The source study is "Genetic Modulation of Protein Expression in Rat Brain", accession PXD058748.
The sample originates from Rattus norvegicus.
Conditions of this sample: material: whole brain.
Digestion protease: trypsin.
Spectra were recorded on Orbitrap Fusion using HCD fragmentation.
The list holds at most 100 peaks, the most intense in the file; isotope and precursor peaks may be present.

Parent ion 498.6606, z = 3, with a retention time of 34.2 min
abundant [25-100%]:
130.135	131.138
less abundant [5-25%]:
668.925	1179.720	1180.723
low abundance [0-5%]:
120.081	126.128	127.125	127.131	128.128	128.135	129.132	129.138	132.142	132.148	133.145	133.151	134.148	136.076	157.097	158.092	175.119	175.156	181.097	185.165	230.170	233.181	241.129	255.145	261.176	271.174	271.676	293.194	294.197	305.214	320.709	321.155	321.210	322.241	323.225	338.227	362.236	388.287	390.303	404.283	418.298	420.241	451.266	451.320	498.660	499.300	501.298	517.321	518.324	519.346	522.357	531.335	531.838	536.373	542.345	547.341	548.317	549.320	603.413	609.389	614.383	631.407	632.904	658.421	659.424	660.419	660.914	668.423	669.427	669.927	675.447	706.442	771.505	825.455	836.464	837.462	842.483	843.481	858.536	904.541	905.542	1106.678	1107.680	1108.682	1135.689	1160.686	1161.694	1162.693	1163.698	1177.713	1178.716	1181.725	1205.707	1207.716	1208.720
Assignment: (+304.21)-LTRIPSAK(+304.21)
Match confidence: near certain
Chemical formula: C55[13C]14H122N14[15N]4O17
Calculated mass: 1492.9586 Da
Mass error: +0.9 ppm
Cleavages seen: 7 of 7
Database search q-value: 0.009
Neutral mass: 1492.960 Da
Order taken from the database: none
Assignments: 130.135 tag reporter, 131.138 tag reporter, 129.132 tag reporter, 128.128 tag reporter, 129.138 tag reporter, 133.151 tag reporter, 127.131 tag reporter, 133.145 tag reporter, 132.142 tag reporter, 418.298 b_1, 128.135 tag reporter, 134.148 tag reporter, 706.442 y_4, 451.320 y_1, 658.421 b_3-NH3, 132.148 tag reporter, 305.214 cleaved tag, 126.128 tag reporter, 127.125 tag reporter, 338.227 b_3^2+, 390.303 a_1, 522.357 y_2, 498.660 p^3+, 609.389 y_3, 519.346 b_2, 771.505 b_4-NH3, 675.447 b_3, 659.424 b_3-NH3 iso1